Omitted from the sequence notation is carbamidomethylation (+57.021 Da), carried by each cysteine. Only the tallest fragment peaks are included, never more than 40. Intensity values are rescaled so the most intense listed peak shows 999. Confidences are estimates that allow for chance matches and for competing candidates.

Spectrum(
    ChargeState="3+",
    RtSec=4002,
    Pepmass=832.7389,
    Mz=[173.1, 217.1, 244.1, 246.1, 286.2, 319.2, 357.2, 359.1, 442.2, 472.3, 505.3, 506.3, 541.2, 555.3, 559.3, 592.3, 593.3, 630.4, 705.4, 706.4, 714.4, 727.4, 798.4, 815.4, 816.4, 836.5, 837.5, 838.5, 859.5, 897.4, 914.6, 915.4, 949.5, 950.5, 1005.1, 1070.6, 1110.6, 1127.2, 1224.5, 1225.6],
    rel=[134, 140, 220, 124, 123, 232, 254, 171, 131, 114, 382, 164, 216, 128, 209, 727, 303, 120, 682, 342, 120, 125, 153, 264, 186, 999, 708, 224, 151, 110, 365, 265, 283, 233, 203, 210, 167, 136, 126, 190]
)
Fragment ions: {"y3": 442.2, "y4": 555.3, "y14^2": 859.5, "y16^2": 1005.1, "y17^2": 1070.6, "y17^3": 714.4, "y18^2": 1127.2, "b2": 244.1, "b3": 357.2, "b13^2": 815.4, "y15-H2O^2 or b15^2": 914.6}
First choice: NELMYQLEQDHDLQAILQER(+10.01) (confidence 90%)
Modifications: a heavy SILAC label on R20
Calculated mass: 2495.1990 Da
Backbone bonds with an ion: 7 of 19
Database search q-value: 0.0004
From protein: ATP-dependent RNA helicase A (DHX9, Q08211)
Protein positions: 366-385
Protein's organism: Homo sapiens
Order not fixed by the main ion series: N1-E2, Y5-Q6, L7-L13, Q14-I16, Q18-R20

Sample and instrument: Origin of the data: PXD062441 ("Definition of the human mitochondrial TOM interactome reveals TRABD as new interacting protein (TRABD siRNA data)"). Organism of origin: Homo sapiens. Proteolysis was carried out with trypsin. Tandem mass spectra were obtained on Orbitrap Ascend by means of HCD fragmentation. Fragment tolerance: 0.5 m/z.